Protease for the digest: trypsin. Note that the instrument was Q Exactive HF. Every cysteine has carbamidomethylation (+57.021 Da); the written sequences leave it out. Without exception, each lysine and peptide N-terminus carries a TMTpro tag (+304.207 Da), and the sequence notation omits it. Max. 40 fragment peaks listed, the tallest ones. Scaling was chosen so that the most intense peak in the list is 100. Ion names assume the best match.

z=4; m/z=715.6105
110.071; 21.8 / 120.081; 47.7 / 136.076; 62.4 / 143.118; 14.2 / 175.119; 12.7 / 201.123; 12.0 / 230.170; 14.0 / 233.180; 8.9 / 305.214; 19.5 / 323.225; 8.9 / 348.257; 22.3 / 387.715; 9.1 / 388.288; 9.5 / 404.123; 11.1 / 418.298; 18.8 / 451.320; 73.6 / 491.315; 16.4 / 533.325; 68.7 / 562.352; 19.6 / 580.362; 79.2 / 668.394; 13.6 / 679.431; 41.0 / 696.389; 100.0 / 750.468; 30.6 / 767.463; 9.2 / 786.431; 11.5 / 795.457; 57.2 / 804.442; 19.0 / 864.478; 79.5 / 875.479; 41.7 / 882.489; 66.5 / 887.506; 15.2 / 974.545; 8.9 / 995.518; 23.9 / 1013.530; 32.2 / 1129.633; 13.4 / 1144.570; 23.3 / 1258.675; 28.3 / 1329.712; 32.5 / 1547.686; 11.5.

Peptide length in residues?
Number of residues: 19.

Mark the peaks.
immonium Y 136.076, SL internal 201.123, intact tag 305.214, CNE internal 404.123, b1 418.298, y1 451.320, b2 533.325, y2-H2O 562.352, y2 580.362, a3 668.394, y3 679.431, b3 696.389, y4 750.468, a4 767.463, b4 795.457, b5-H2O 864.478, b5 882.489, b6-H2O 995.518, b6 1013.530, b7 1144.570, b10 1547.686

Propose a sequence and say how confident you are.
LDYVSMMCNEQAYSLAVEK, probability 99%

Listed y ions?
y1, y2, y3 and y4.

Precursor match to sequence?
A theoretical m/z of 715.6110 puts the error at -0.7 ppm.